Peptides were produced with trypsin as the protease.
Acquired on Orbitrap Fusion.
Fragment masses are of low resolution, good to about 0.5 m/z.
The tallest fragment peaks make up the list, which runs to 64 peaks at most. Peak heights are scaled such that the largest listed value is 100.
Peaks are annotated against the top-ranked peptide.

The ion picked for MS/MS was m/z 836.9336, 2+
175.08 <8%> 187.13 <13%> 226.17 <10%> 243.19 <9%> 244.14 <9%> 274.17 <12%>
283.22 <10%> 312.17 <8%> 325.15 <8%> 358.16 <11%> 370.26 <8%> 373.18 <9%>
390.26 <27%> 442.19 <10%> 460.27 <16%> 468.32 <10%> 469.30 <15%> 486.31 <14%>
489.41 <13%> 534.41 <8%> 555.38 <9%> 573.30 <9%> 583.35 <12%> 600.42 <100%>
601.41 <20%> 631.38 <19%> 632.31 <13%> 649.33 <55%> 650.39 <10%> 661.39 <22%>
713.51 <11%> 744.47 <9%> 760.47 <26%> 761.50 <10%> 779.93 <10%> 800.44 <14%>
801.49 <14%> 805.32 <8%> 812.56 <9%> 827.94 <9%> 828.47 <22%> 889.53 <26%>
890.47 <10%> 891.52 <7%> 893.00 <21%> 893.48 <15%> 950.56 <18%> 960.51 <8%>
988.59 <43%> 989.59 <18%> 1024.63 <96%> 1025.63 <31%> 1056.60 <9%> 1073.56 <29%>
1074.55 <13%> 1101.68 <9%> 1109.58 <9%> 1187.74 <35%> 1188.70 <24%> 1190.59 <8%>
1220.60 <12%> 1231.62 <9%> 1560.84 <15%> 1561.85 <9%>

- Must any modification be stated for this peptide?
  Modifications to report: none.

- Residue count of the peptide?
  15 residues long.

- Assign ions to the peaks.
  - y3, 390.26
- y5, 600.42
- y6, 713.51
- y7, 812.56
- y9, 1024.63
- y10, 1187.74
- b2, 187.13
- b3, 244.14
- b4, 358.16
- b5, 486.31
- b6, 649.33
- b9, 960.51
- b10, 1073.56
- y3-NH3, 373.18
- y5-NH3, 583.35
- b3-H2O, 226.17
- b5-H2O, 468.32
- b5-NH3, 469.30
- b6-H2O, 631.38
- b10-NH3, 1056.60
- precursor-H2O++, 827.94
- y5 M+1, 601.41
- b6 M+1, 650.39
- y9 M+1, 1025.63
- b10 M+1, 1074.55
- y10 M+1, 1188.70

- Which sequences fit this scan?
  - DAGNKYPDVIPINEK (99%)